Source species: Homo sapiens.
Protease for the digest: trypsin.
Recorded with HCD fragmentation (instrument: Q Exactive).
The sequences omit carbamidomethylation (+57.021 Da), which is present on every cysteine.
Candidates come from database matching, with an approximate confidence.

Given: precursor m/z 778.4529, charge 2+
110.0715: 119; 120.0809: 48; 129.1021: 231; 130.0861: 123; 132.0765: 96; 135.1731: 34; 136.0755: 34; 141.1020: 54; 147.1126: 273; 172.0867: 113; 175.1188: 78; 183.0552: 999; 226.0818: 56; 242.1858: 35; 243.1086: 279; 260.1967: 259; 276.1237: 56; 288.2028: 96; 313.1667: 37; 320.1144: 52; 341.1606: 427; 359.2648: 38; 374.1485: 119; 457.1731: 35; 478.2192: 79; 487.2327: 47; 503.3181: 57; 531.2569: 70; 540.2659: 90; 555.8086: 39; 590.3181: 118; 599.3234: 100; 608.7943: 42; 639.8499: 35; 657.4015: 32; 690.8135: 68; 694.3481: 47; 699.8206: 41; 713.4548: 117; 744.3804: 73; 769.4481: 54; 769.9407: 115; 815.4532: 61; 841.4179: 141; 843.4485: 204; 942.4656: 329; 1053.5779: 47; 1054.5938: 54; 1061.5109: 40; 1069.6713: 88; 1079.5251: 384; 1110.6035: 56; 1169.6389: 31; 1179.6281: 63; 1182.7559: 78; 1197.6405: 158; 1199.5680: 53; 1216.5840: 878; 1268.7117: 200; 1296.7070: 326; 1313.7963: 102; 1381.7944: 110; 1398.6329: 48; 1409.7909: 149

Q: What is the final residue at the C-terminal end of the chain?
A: Lysine, written K.

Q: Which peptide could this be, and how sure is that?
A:
  NQMITRVPLGSVIK, very high

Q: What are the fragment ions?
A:
1296.7070,b12
243.1086,b2
147.1126,y1
260.1967,y2
129.1021,y1-H2O
843.4485,b7
1268.7117,a12
1197.6405,b11
1409.7909,b13
130.0861,y1-NH3
374.1485,b3
590.3181,b11-H2O 2+
713.4548,y7
769.9407,precursor-NH3 2+
1381.7944,a13
1313.7963,y12
599.3234,b11 2+
1069.6713,y10
1182.7559,y11
744.3804,b6
1179.6281,b11-H2O
815.4532,a7
503.3181,y5
226.0818,b2-NH3
1110.6035,b10
769.4481,precursor-H2O 2+
1053.5779,b9
487.2327,b4
555.8086,b10 2+
359.2648,y3
242.1858,y2-H2O
639.8499,b12-H2O 2+
657.4015,y12 2+
1169.6389,a11

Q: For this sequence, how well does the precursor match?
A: Against the calculated m/z of 778.4531, the error is -0.2 ppm.

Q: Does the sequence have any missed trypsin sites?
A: 1, after R6.

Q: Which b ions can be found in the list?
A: b2, b3, b4, b6, b7, b9, b10, b11, b12 and b13.